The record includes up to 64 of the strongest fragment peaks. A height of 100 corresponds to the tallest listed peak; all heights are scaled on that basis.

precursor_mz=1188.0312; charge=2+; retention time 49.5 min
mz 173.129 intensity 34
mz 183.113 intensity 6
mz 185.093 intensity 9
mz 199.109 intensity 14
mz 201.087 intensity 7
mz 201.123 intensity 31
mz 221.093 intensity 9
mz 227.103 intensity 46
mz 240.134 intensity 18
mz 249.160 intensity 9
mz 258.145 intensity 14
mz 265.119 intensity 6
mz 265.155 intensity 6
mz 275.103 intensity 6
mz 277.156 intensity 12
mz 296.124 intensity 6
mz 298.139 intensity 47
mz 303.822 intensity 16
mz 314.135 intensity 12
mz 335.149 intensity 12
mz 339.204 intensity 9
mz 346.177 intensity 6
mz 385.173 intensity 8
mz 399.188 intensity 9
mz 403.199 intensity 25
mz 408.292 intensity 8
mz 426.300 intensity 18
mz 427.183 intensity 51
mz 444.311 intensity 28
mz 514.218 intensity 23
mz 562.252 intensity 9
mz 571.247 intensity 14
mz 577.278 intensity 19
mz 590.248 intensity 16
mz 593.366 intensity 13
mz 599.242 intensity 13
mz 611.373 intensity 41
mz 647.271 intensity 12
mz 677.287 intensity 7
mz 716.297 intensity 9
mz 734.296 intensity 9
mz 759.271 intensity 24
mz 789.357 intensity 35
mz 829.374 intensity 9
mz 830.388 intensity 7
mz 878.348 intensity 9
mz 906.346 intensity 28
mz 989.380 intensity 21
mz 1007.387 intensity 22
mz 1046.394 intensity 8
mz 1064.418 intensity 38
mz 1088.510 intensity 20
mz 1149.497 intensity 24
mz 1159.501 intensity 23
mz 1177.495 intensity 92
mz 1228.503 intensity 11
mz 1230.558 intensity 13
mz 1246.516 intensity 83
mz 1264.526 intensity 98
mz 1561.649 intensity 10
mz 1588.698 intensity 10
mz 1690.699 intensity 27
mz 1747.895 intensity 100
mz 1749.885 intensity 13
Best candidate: GSETSHC(+57.02)FTGLSPEAEYGVTVF
ID confidence: 99%
Chemical formula: C104H151N25O37S
Mass error: +2.3 ppm
Matched intensity: 50%
Protein's organism: Mus musculus
Stretches of unproven order: G1-H6, P13-A15, Y17-T20, V21-F22
Annotation:
265.155  y2
599.242  b6
759.271  b7
906.346  b8
1007.387  b9
1064.418  b10
1177.495  b11
1264.526  b12
1561.649  b15
1690.699  b16
989.380  b9-H2O
1046.394  b10-H2O
1246.516  b12-H2O
571.247  a6
878.348  a8
1149.497  a11
240.134  GLS-H2O internal
258.145  GLS internal
296.124  SPE-H2O internal
298.139  PEA internal
314.135  SPE internal
385.173  SPEA internal
427.183  PEAE internal
590.248  PEAEY internal
647.271  PEAEYG internal

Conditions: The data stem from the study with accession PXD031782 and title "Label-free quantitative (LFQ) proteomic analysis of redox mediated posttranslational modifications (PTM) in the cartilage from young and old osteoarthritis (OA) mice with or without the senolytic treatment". Taxonomy: Mus musculus. Experimental condition: strain: C57BL/6; material: knee joint cartilage; health: osteoarthritis (anterior cruciate ligament transection). Cleaved with trypsin. MS used: Q Exactive HF.